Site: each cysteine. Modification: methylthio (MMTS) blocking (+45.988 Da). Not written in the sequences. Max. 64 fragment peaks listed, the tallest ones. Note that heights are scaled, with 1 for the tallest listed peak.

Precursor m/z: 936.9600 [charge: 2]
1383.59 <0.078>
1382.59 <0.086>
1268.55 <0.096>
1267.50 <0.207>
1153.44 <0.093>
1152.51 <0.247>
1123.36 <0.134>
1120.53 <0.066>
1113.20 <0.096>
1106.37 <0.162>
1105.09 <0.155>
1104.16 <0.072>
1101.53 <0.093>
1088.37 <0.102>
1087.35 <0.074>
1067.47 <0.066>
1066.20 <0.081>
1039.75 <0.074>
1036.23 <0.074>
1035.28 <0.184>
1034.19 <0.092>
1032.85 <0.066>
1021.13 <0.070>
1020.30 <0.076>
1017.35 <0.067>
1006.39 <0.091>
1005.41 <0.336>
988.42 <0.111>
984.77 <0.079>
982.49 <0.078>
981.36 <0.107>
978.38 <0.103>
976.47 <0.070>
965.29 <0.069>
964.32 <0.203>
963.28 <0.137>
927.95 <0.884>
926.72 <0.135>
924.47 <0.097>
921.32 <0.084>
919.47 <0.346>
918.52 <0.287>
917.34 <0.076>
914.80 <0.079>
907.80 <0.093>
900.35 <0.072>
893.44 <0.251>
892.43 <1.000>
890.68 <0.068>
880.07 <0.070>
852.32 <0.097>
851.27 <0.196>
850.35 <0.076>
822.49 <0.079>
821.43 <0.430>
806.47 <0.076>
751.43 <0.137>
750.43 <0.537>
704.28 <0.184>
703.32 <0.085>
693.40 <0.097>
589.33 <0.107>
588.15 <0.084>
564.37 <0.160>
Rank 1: QNTFDDFIAAGEYLIR
ID confidence: very strong
Mods: none | Formula: C85H125N21O27 | Calculated mass: 1871.9054 Da | Precursor error: +0.0 ppm | Explained intensity: 70% | Bond coverage: 9 of 15 | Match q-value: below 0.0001 | From protein: Prolyl endopeptidase (BEMITA_LOCUS12172, A0A9P0F615) | Residues: 523-538 | Species: Bemisia tabaci | Stretches of unproven order: Q1-F4, Y13-R16
Marked peaks: 892.43 (y_8), 927.95 (precursor-H2O^2+), 750.43 (y_6), 821.43 (y_7), 1005.41 (y_9), 893.44 (y_8 M+1), 1152.51 (y_10), 1267.50 (y_11), 964.32 (b_8-NH3), 851.27 (b_7-NH3), 1035.28 (b_9-NH3), 704.28 (b_6-NH3), 1106.37 (b_10-NH3), 564.37 (y_4), 751.43 (y_6 M+1), 963.28 (b_8-H2O), 1123.36 (b_10), 988.42 (y_9-NH3), 589.33 (b_5-NH3), 981.36 (b_8), 693.40 (y_5), 852.32 (b_7-NH3 M+1), 1268.55 (y_11 M+1), 1153.44 (y_10 M+1), 1006.39 (y_9 M+1), 1382.59 (y_12), 703.32 (b_6-H2O), 588.15 (b_5-H2O), 822.49 (y_7 M+1), 1383.59 (y_12 M+1), 982.49 (b_8 M+1), 850.35 (b_7-H2O), 1036.23 (b_9-NH3 M+1), 965.29 (b_8-NH3 M+1)

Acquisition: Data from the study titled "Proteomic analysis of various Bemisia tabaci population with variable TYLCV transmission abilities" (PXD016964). The sample analysed here came from Bemisia tabaci. Whole-body proteomes of nine laboratory-reared whitefly populations from two cryptic species (MEAM1 and MED) differing in their ability to transmit Tomato yellow leaf curl virus were compared. The aim was to find insect and bacterial symbiont proteins associated with efficient virus transmission, with three biological and three technical replicates per population. Sample details: material: whole adult insects; medium: cotton seedlings. The proteins underwent trypsin digestion. MS/MS acquired on LTQ Orbitrap Velos. Low-resolution MS/MS; allow 0.5 m/z on fragment masses.